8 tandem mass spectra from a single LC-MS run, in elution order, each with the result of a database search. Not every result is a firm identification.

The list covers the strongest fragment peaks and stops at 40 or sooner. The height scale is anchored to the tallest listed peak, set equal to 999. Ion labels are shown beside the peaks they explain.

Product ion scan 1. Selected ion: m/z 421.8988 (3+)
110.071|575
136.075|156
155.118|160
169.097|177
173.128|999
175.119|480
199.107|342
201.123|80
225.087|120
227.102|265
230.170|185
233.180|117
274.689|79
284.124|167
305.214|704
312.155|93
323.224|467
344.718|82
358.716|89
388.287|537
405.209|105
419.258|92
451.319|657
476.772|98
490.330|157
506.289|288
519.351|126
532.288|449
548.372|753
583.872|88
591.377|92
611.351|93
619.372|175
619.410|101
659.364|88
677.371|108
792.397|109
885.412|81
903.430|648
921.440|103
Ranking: no reliable match

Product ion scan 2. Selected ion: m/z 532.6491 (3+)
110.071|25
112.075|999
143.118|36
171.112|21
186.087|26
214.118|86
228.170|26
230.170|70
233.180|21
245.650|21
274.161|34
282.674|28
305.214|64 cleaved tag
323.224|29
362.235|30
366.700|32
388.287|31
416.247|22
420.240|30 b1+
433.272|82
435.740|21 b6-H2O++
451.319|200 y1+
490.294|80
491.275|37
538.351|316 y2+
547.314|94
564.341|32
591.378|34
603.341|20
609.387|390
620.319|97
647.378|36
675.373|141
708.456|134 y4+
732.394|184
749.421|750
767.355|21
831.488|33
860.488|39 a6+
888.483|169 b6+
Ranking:
- (tmtpro)-DSPAGRGLSK(tmtpro): highly likely
Molecular formula: C56[13C]14H120N16[15N]4O21; Precursor mass error: -2.1 ppm; Taxon: Homo sapiens; Residues whose order the peaks leave open: S2-R6, G7-L8

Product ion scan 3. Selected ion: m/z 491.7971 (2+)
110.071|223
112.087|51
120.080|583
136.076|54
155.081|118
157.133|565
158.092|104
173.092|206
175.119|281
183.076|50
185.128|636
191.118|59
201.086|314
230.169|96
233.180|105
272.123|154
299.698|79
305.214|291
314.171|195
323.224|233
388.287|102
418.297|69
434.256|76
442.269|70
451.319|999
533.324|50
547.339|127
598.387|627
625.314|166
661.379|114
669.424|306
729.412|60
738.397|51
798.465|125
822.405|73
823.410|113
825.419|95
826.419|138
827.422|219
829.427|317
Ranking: no reliable match

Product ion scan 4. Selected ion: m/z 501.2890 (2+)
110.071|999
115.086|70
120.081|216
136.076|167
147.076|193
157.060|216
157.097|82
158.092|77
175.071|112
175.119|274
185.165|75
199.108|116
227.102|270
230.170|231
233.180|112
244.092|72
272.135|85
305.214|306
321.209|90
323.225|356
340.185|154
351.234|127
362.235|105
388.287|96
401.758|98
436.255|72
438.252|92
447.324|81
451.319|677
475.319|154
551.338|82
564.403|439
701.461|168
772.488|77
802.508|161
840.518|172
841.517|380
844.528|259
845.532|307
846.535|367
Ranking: no confident match

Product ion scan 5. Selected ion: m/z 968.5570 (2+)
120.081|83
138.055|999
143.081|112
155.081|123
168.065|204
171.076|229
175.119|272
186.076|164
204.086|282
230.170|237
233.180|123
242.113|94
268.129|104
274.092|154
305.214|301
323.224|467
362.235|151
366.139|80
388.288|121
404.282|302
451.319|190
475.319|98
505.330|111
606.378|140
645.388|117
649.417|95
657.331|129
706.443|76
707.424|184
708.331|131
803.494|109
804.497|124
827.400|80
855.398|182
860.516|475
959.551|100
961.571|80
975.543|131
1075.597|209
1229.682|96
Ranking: none found

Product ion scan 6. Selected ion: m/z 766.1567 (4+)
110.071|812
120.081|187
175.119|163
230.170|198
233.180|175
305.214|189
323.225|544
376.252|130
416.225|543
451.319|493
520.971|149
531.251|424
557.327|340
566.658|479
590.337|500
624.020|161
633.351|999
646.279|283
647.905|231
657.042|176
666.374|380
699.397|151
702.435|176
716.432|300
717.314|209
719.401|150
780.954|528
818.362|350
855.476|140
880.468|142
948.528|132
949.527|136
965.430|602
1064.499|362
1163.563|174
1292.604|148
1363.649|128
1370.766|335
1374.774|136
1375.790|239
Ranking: not identified

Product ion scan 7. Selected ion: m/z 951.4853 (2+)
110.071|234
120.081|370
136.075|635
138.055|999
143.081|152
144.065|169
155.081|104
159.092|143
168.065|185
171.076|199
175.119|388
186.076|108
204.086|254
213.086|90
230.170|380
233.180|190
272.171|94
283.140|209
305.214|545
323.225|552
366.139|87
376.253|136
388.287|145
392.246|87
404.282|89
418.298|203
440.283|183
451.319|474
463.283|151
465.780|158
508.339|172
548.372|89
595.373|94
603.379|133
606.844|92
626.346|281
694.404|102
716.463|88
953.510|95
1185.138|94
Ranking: no peptide assigned

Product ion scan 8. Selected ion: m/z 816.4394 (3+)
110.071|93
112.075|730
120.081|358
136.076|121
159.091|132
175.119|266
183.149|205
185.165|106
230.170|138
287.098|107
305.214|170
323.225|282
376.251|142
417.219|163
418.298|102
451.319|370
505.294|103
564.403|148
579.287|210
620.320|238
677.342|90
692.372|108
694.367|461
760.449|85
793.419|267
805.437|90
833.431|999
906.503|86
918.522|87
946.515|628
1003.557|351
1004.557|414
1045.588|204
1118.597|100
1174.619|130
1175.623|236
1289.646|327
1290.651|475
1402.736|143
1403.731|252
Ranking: none found

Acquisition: The sample under study is from Homo sapiens. Digestion: trypsin. The peptide ions were fragmented by HCD; the mass spectrometer was Orbitrap Exploris 480.